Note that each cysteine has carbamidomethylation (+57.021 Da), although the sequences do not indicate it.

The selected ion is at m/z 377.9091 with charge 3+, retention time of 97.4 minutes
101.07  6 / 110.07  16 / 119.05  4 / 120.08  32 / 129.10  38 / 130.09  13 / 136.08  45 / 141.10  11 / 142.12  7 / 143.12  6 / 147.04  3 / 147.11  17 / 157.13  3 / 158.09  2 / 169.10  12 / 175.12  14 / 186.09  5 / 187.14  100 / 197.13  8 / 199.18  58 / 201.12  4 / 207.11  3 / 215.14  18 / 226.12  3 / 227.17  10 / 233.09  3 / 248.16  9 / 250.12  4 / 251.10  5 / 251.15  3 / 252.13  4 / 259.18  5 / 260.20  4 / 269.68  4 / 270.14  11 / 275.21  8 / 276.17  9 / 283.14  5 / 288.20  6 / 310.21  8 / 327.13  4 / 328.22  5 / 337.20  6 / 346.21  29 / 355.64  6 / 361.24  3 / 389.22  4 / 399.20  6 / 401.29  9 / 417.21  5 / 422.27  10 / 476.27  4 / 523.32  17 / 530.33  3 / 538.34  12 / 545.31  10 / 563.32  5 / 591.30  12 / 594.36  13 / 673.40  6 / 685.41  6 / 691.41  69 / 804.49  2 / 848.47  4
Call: LITIPATFKK, uncertain, 55%; or LLTIPATFKK, uncertain, 45%
These differ only by I and L, which have the same mass.
Measured neutral mass: 1130.705 Da
Marked peaks (best match): 691.41 [y6+], 199.18 [a2+], 129.10 [y1-H2O+], 120.08 [imm F], 346.21 [y6++], 523.32 [y4+], 147.11 [y1+], 130.09 [y1-NH3+], 594.36 [y5+], 270.14 [int PAT], 227.17 [b2+], 545.31 [int PATFK], 422.27 [y3+], 275.21 [y2+], 310.21 [b3-H2O+], 337.20 [y6-H2O++], 673.40 [y6-H2O+], 328.22 [b3+], 417.21 [int PATF], 252.13 [int PAT-H2O], 804.49 [y7+]

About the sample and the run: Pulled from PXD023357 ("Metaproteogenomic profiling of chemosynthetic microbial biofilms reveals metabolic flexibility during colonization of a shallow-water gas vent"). Conditions of this sample: organism: microbial mat metagenome (Epsilon- and Gammaproteobacteria); material: filamentous microbial biofilm; setting: shallow-water marine gas vent, about 3 m depth; extract: total protein, Laemmli buffer and urea, in-gel trypsin digest; method: label-free nanoLC-MS/MS, C18, Q Exactive HF, data-dependent acquisition. Digest: trypsin.